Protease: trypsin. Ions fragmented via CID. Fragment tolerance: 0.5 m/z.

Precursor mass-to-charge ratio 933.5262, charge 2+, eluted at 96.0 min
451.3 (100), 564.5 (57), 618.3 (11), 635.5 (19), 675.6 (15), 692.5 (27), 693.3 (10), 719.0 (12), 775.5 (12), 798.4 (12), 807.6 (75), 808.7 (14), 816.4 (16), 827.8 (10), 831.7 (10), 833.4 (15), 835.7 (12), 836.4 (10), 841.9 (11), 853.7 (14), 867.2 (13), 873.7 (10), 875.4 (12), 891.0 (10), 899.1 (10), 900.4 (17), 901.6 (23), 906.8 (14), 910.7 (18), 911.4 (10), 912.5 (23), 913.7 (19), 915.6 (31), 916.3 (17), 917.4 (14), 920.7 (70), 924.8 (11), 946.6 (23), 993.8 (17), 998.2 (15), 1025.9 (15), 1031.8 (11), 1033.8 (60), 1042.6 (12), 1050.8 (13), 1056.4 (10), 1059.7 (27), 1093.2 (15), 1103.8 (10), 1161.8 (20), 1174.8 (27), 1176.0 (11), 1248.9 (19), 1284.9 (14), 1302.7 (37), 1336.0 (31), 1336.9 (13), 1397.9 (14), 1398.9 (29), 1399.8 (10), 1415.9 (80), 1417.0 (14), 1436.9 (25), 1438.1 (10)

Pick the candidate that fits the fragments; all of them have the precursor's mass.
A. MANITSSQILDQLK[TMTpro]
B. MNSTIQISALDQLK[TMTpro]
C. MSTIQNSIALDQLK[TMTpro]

A, i.e. MANITSSQILDQLK[TMTpro].

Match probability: 0.99
Identified fragments:
mz,ion
451.3,y1
564.5,y2
675.6,y3-17
692.5,y3
719.0,y10^2
807.6,y4
808.7,y4 M+1
920.7,y5
924.8,prec-18^2
946.6,b9
1033.8,y6
1042.6,b10-17
1059.7,b10
1161.8,y7
1174.8,b11
1176.0,b11 M+1
1248.9,y8
1302.7,b12
1336.0,y9
1336.9,y9 M+1
1397.9,b13-18
1398.9,b13-17
1399.8,b13-17 M+1
1415.9,b13
1417.0,b13 M+1
1436.9,y10
1438.1,y10 M+1